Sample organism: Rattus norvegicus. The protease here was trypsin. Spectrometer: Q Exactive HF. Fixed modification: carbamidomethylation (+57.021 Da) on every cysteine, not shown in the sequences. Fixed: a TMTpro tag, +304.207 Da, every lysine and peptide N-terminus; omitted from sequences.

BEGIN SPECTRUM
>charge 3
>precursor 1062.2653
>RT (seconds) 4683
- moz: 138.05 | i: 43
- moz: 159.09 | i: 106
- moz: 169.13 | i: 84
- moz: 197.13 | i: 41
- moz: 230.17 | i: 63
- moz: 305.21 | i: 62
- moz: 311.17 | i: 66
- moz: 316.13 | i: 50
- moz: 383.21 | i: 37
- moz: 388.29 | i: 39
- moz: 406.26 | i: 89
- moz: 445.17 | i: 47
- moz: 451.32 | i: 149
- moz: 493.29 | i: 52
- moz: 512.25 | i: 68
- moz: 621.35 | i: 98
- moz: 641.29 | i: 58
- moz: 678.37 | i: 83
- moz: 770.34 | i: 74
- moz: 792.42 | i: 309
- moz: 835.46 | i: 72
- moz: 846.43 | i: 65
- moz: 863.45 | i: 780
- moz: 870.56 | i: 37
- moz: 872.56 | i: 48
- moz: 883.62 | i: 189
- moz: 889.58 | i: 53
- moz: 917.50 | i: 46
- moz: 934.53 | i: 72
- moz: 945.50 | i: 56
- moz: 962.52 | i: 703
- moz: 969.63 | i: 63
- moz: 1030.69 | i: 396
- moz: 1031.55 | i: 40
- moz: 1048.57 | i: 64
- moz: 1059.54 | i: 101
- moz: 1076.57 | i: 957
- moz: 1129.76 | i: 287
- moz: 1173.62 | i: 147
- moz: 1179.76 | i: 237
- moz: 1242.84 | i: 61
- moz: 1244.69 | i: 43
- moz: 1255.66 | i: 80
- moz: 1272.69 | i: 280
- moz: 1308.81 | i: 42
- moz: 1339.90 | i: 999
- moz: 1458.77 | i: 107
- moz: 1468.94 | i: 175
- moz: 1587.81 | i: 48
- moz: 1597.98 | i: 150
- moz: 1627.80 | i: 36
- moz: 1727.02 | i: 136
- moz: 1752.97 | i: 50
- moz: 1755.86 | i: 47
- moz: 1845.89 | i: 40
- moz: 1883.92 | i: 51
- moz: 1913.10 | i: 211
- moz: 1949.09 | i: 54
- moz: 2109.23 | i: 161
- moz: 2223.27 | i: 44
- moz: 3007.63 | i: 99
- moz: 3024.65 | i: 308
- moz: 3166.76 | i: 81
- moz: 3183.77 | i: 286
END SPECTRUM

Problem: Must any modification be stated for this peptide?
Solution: No modification to report.

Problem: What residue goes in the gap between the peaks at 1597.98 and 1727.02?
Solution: The observed gap, 129.04, agrees with the residue mass of glutamate (E), 129.04.

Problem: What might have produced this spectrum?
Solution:
1. TSQGNAVNPVWEEEPIVFKK (prob. 99%)

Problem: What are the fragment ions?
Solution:
- imm(W), 159.09
- int(PV-CO), 169.13
- int(PV), 197.13
- whole tag, 305.21
- int(VNP), 311.17
- int(WE), 316.13
- int(PVW), 383.21
- b(1), 406.26
- int(WEE), 445.17
- y(1), 451.32
- b(2), 493.29
- int(PVWE), 512.25
- b(3), 621.35
- int(PVWEE), 641.29
- b(4), 678.37
- int(PVWEEE), 770.34
- b(5), 792.42
- a(6), 835.46
- b(6)-NH3, 846.43
- b(6), 863.45
- y(2), 883.62
- int(PIVFK), 889.58
- a(7), 934.53
- b(7)-NH3, 945.50
- b(7), 962.52
- y(3), 1030.69
- a(8), 1048.57
- b(8)-NH3, 1059.54
- b(8), 1076.57
- y(4), 1129.76
- b(9), 1173.62
- y(5), 1242.84
- a(10), 1244.69
- b(10)-NH3, 1255.66
- b(10), 1272.69
- y(6), 1339.90
- b(11), 1458.77
- y(7), 1468.94
- b(12), 1587.81
- y(8), 1597.98
- y(9), 1727.02
- b(14), 1845.89
- y(10), 1913.10
- y(12), 2109.23
- y(13), 2223.27